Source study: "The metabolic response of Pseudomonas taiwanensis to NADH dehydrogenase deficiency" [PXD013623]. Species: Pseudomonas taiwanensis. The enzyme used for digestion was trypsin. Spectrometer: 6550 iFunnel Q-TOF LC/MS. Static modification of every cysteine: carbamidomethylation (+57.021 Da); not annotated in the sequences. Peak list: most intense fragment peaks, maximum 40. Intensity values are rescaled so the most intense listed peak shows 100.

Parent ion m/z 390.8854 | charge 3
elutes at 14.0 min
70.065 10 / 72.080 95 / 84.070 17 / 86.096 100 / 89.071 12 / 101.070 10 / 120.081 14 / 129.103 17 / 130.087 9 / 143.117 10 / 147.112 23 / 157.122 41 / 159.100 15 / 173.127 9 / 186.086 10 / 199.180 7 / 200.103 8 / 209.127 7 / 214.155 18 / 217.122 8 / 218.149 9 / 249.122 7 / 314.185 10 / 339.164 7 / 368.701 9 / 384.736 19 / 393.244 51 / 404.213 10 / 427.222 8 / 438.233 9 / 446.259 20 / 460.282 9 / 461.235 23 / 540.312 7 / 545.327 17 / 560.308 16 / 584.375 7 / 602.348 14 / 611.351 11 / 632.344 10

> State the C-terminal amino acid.
Lysine, K.

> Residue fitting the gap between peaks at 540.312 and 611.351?
The separation is 71.039, consistent with alanine (A) at residue mass 71.037.

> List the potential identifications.
AQVGALAVGGAEK, probability 0.99

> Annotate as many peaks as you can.
imm V 72.080; imm L/I 86.096; imm Q 101.070; y1-H2O 129.103; y1-NH3 130.087; y1 147.112; internal-GGA 186.086; b2 200.103; b4-NH3 339.164; y4 404.213; y5 461.235; b6 540.312; y6 560.308; b7 611.351